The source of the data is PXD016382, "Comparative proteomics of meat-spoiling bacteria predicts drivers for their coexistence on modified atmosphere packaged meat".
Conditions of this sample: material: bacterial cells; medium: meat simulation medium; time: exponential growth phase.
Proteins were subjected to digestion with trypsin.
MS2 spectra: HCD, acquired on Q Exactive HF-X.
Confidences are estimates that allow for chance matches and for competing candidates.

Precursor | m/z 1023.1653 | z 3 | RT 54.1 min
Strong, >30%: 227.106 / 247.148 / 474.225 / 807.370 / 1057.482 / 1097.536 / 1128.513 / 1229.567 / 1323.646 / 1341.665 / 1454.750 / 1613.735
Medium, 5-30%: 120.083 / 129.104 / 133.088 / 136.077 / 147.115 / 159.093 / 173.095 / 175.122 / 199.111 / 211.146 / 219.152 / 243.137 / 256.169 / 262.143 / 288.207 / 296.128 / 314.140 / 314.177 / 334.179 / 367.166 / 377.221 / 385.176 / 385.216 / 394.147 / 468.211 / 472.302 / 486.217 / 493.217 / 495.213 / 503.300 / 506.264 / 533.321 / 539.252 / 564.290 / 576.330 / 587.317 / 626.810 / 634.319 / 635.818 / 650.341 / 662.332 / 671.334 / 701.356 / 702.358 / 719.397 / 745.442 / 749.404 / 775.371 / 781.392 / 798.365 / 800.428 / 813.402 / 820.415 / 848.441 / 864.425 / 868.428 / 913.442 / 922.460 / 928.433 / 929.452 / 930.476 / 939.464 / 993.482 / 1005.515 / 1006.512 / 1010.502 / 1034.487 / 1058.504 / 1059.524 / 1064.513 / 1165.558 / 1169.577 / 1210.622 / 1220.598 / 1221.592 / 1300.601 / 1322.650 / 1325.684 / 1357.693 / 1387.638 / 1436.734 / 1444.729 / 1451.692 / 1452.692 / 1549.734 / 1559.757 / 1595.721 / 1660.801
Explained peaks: 175.122 (y1+); 288.207 (y2+); 503.300 (y4+); 650.341 (y5+); 813.402 (y6+); 928.433 (y7+); 1057.482 (y8+); 1128.513 (y9+); 1229.567 (y10+); 1300.601 (y11+); 1387.638 (y12+); 1613.735 (y14+); 807.370 (y14++); 533.321 (b5+); 719.397 (b6+); 848.441 (b7+); 1006.512 (b9+); 1169.577 (b10+); 635.818 (b11++); 1341.665 (b12+); 671.334 (b12++); 1454.750 (b13+); 749.404 (y6-CH4SO+); 993.482 (y8-CH4SO+); 1064.513 (y9-CH4SO+); 1165.558 (y10-CH4SO+); 1549.734 (y14-CH4SO+); 1595.721 (y14-H2O+); 775.371 (y14-CH4SO++); 798.365 (y14-H2O++); 1058.504 (y19-NH3++); 211.146 (b2-NH3+); 626.810 (b11-H2O++); 1323.646 (b12-H2O+); 662.332 (b12-H2O++); 1436.734 (b13-H2O+); 173.095 (int TA); 199.111 (int PE-CO); 219.152 (int VF-CO); 227.106 (int PE); 247.148 (int VF); 296.128 (int PES-H2O); 314.140 (int PES); 334.179 (int VFS); 385.176 (int PESA); 120.083 (immonium F); 136.077 (immonium Y); 159.093 (immonium W)
Candidate peptides: {"KVFSAWESAYTALPESATAEDYM(+15.99)NTIR": "firm"}
Precursor mass error: +15.0 ppm; Cleavages seen: 19 of 26; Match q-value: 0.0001; Precursor neutral mass: 3066.474 Da
Looks chimeric with: AALETNSFLSAASFQETTR, 2+, precursor 1022.52. Ions: 256.169 (b3+); 377.221 (y3+); 385.216 (b4+); 506.264 (y4+); 781.392 (y6+); 868.428 (y7+); 939.464 (y8+); 1010.502 (y9+); 1097.536 (y10+); 1210.622 (y11+); 1357.693 (y12+); 1444.729 (y13+)